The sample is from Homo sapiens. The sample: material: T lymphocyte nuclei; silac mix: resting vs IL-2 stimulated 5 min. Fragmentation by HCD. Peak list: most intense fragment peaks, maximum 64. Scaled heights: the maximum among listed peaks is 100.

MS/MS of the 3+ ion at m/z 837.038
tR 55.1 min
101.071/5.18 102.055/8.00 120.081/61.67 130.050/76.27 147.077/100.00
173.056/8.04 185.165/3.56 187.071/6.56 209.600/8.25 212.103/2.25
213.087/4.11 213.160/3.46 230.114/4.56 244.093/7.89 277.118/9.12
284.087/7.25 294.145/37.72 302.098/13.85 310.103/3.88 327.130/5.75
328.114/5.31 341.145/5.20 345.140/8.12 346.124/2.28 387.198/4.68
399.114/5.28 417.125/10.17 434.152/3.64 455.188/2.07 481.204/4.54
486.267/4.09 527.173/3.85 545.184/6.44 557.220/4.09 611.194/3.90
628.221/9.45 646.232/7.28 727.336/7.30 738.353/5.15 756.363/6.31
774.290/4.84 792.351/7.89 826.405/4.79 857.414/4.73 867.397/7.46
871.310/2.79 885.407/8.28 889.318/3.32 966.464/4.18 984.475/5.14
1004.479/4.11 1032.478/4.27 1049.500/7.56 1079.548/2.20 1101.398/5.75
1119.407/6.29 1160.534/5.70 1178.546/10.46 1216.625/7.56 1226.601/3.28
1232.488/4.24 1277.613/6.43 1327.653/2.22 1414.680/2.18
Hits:
#1 DGEDQTQDTELVETRPAGDGTFQ [99%]
Calculated mass: 2508.0888 Da
Cleavages seen: 14 of 22
Peak annotations: 101.071 = imm. Q, 102.055 = imm. E, 120.081 = imm. F, 130.050 = y1-NH3, 147.077 = y1, 173.056 = b2, 185.165 = int. LV-CO, 187.071 = int. GE, 212.103 = int. QT-H2O, 213.160 = int. LV, 230.114 = int. QT, 244.093 = int. DQ, 277.118 = y2-NH3, 284.087 = b3-H2O, 294.145 = y2, 302.098 = b3, 327.130 = int. DQT-H2O, 328.114 = int. DTE-H2O, 341.145 = int. PAGD, 345.140 = int. DQT, 346.124 = int. DTE, 387.198 = int. ETR, 399.114 = b4-H2O, 417.125 = b4, 486.267 = int. VETR, 527.173 = b5-H2O, 545.184 = b5, 628.221 = b6-H2O, 646.232 = b6, 774.290 = b7, 792.351 = y8, 871.310 = b8-H2O, 889.318 = b8, 1032.478 = y10-NH3, 1049.500 = y10, 1101.398 = b10-H2O, 1119.407 = b10, 1160.534 = y11-H2O, 1178.546 = y11, 1232.488 = b11, 1277.613 = y12